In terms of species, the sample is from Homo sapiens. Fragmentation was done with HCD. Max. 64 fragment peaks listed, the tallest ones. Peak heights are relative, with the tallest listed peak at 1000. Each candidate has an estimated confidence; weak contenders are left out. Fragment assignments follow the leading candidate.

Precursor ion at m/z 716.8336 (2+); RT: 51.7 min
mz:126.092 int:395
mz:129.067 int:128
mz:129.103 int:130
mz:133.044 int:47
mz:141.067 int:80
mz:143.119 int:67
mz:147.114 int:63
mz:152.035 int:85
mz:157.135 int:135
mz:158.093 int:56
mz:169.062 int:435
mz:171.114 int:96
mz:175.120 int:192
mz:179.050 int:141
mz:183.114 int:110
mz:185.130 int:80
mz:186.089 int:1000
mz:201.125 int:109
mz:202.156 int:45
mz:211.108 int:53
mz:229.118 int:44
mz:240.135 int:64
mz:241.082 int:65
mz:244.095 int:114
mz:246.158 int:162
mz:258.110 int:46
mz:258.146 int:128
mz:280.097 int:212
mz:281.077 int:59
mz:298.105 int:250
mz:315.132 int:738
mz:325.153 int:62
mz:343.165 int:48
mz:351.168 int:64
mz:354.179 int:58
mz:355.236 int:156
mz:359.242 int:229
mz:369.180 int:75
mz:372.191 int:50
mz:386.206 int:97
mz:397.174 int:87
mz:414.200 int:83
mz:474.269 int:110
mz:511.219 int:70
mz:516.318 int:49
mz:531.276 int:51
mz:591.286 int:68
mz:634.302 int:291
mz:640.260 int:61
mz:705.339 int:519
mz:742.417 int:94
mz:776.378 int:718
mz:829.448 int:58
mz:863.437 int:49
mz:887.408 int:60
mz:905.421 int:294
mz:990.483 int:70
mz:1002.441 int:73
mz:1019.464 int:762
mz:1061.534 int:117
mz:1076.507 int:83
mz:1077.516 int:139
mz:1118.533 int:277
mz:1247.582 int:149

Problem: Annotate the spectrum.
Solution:
175.120 → y1 +R
246.158 → y2 +A
359.242 → y3 +I
474.269 → y4 +D
634.302 → y5 +C(cam)
705.339 → y6 +A
776.378 → y7 +A
905.421 → y8 +E
1019.464 → y9 +N
1118.533 → y10 +V
1247.582 → y11 +E
186.089 → b2 +GQ
315.132 → b3 +E
414.200 → b4 +V
887.408 → y8-H2O
1002.441 → y9-NH3
169.062 → b2-NH3
298.105 → b3-NH3
397.174 → b4-NH3
511.219 → b5-NH3
640.260 → b6-NH3
158.093 → a2
386.206 → a4
157.135 → internal-IA-CO
185.130 → internal-IA
201.125 → internal-EV-CO
211.108 → internal-EV-H2O
229.118 → internal-EV
244.095 → internal-NE
258.110 → internal-QE
325.153 → internal-EVN-H2O
343.165 → internal-EVN
133.044 → Imm-C(cam)

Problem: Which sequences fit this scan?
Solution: GQEVNEAAC(cam)DIAR - 99%
Further peaks fit a co-eluting peptide: LGSNPTSGKPTITC(cam), charge 2, m/z 716.87; its peaks: b2 171.114, y1 179.050, b3 258.146, y2 280.097, b4 372.191, y5 591.286, y8 863.437, y10 1061.534